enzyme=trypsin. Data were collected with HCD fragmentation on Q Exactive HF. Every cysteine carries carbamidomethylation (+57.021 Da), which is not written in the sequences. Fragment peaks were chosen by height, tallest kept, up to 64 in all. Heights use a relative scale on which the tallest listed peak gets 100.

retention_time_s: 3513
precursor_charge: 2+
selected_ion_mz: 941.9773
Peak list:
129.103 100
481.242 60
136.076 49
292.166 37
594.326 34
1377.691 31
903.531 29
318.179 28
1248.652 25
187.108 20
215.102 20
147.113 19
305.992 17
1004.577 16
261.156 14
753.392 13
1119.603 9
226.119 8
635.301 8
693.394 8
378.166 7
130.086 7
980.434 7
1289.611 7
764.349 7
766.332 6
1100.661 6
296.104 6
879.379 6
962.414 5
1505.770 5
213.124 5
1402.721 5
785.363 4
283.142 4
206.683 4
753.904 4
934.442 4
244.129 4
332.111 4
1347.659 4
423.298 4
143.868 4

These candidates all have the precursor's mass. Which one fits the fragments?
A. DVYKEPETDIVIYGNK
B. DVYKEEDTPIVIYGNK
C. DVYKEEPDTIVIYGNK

Chosen: B (DVYKEEDTPIVIYGNK). Number of matched b and y ions: 15 for A, 21 for B and 17 for C.

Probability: 99%
Peaks accounted for:
147.113: y1
261.156: y2
318.179: y3
481.242: y4
594.326: y5
693.394: y6
903.531: y8
1004.577: y9
1119.603: y10
1248.652: y11
1377.691: y12
1505.770: y13
753.392: y13(2+)
215.102: b2
378.166: b3
635.301: b5
764.349: b6
879.379: b7
980.434: b8
1289.611: b11
1402.721: b12
129.103: y1-H2O
130.086: y1-NH3
244.129: y2-NH3
962.414: b8-H2O
187.108: a2
292.166: YK internal
423.298: PIVI internal
136.076: imm. Y